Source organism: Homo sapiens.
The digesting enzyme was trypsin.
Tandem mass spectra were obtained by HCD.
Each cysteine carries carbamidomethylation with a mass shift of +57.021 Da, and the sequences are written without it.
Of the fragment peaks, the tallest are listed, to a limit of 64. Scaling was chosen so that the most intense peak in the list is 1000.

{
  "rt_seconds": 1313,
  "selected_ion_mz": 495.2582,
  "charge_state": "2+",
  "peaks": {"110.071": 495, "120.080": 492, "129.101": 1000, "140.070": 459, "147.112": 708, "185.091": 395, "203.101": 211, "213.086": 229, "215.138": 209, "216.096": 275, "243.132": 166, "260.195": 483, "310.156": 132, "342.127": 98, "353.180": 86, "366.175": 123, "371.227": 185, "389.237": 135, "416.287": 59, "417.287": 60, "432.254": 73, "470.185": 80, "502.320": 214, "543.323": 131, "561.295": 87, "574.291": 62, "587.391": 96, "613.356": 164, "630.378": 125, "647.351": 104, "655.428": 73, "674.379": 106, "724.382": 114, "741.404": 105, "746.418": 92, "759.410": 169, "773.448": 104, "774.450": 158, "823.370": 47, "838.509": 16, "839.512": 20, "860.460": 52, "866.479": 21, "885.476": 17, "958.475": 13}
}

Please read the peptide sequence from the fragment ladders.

The neutral mass of the precursor (m/z 495.2582, 2+) is 988.502 Da.

y series read C-terminus first; origin at water plus a proton (19.018):
y1 147.112: +128.094 = K
y2 260.195: +113.083 = L/I
y3 389.237: +129.042 = E
y4 502.320: +113.083 = L/I
y5 630.378: +128.058 = Q
y7 860.460: +230.082 = a gap (could be E + T, in either order)
MH+ exceeds the last y ion by 129.05, corresponding to E

From these steps alone: E<gap 230.082>QLELK. I and L are not distinguished.

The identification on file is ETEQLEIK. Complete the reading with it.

Gap 230.082 -> TE (230.090)
The whole peptide comes to 988.508 Da, against 988.502 measured.

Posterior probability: 99%
Peak assignments: y1-H2O = 129.101, y1 = 147.112, a2 = 203.101, b2-H2O = 213.086, y2 = 260.195, b3-H2O = 342.127, y3-H2O = 371.227, y3 = 389.237, b4-H2O = 470.185, y4 = 502.320, y5-NH3 = 613.356, y5 = 630.378, y6-H2O = 741.404, y7 = 860.460